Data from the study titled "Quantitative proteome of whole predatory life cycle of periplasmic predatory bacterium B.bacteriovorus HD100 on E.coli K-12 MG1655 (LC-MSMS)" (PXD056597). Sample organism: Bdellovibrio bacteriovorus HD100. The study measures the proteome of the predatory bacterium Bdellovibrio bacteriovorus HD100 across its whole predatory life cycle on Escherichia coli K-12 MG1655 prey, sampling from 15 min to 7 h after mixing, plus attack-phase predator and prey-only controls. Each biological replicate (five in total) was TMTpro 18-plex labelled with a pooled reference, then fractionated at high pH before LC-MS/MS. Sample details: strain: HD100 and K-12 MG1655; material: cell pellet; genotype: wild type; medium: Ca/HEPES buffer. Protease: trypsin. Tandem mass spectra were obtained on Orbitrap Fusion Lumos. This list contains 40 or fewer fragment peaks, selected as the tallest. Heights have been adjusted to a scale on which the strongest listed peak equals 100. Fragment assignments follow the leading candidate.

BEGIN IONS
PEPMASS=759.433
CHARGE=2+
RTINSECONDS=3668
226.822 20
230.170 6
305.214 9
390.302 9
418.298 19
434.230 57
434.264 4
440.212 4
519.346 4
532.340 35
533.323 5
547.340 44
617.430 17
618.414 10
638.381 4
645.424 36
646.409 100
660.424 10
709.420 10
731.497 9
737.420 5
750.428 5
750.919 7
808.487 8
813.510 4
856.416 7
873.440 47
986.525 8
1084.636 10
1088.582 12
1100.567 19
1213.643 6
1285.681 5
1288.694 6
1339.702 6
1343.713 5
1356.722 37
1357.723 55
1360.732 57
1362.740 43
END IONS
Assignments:
- 305.214: intact tag
- 390.302: a1
- 418.298: b1
- 434.230: y4
- 440.212: PAGVD internal
- 532.340: b2
- 617.430: a3
- 645.424: b3
- 750.428: precursor-H2O^2+
- 750.919: precursor-NH3^2+
- 813.510: b5
- 856.416: y9-NH3
- 873.440: y9
- 986.525: y10
- 1084.636: b8
- 1100.567: y11
Peptide call: (tmtpro)-LNIPAGVDTGTR, probability 90%
Elemental formula: C59[13C]7H113N17[15N]2O21; Calculated mass: 1516.8534 Da; Backbone bonds with an ion: 5 of 11; Neutral mass: 1516.851 Da